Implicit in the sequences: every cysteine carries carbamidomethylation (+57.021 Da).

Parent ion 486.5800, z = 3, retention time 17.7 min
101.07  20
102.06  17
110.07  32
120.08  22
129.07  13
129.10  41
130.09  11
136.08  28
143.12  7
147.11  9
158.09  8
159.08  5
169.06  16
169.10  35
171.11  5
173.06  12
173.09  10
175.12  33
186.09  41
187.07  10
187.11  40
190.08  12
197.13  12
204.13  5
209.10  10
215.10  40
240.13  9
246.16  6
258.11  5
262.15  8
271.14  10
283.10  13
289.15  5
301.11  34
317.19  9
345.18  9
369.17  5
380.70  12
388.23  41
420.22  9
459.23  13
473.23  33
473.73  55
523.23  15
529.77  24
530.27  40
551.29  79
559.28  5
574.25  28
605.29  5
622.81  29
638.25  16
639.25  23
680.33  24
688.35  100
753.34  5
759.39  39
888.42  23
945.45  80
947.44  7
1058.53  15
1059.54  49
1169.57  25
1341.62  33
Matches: {"VDGQLGEAHYAAAR": "90%"}
Molecular formula: C62H96N20O21 | Calculated mass: 1456.7059 Da | Precursor mass error: +8.4 ppm | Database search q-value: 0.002 | Species: Sordaria macrospora
Annotation: 102.06 [E immonium] | 110.07 [H immonium] | 136.08 [Y immonium] | 143.12 [internal-LG-CO] | 158.09 [y1-NH3] | 159.08 [internal-GE-CO] | 169.06 [internal-GE-H2O] | 171.11 [internal-LG] | 173.06 [internal-DG] | 175.12 [y1] | 186.09 [internal-GQ] | 187.07 [internal-GE] | 187.11 [a2] | 209.10 [internal-AH] | 215.10 [b2] | 246.16 [y2] | 258.11 [internal-GEA] | 301.11 [internal-DGQ] | 317.19 [y3] | 388.23 [y4] | 473.23 [y9^2] | 529.77 [y10^2] | 551.29 [y5] | 688.35 [y6] | 753.34 [b8-NH3] | 759.39 [y7] | 888.42 [y8] | 945.45 [y9] | 1058.53 [y10] | 1169.57 [y11-NH3] | 1341.62 [y13-NH3]

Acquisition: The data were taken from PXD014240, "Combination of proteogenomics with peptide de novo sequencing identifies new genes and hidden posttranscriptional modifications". Sample origin: Sordaria macrospora. Sample details: strain: R19027 (wild type); genotype: wild type; genome: PRJNA391581; material: mycelium; time: 7 days; medium: BMM liquid medium; method: trypsin digestion, pH 8. Proteolysis was carried out with trypsin.